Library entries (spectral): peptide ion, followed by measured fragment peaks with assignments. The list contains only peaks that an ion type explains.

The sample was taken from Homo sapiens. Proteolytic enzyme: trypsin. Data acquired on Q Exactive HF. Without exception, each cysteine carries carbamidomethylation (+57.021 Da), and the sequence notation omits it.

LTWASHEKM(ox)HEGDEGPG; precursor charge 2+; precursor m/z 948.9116
916.913 (I=100.0)[p-CH4SO^2] 173.092 (I=99.5)[y2] 159.091 (I=95.1)[immonium W]
383.207 (I=39.6)[b3-H2O] 230.112 (I=37.2)[y3] 769.838 (I=33.6)[b13^2]
825.384 (I=27.4)[b7] 834.359 (I=26.9)[b14^2] 939.907 (I=25.5)[p-H2O^2]
862.866 (I=24.1)[b15^2] 797.294 (I=21.8)[y8] 841.841 (I=18.9)[y15^2]
215.138 (I=18.1)[b2] 401.220 (I=17.2)[b3] 809.843 (I=16.2)[y15-CH4SO^2]
187.144 (I=15.5)[a2] 713.288 (I=15.4)[y13^2] 472.253 (I=13.4)[b4]
110.071 (I=13.2)[immonium H] 1361.577 (I=13.0)[y13-CH4SO] 359.159 (I=12.0)[y4]
1274.544 (I=11.8)[y12-CH4SO] 880.343 (I=11.5)[y9-CH4SO] 531.200 (I=11.3)[y6]
155.081 (I=11.0)[y2-H2O] 678.340 (I=10.9)[b6-H2O] 696.348 (I=10.8)[b6]
953.488 (I=10.8)[b8] 1008.435 (I=10.0)[y10-CH4SO] 1137.485 (I=10.0)[y11-CH4SO]
1425.568 (I=9.9)[y13] 761.326 (I=9.8)[b13-NH3^2] 1338.543 (I=9.7)[y12]
748.806 (I=9.5)[y14^2] 1072.431 (I=9.5)[y10] 660.241 (I=9.1)[y7]
258.122 (I=9.0)[internal-WA] 853.875 (I=9.0)[b15-H2O^2] 1201.471 (I=8.8)[y11]
Match confidence: 99%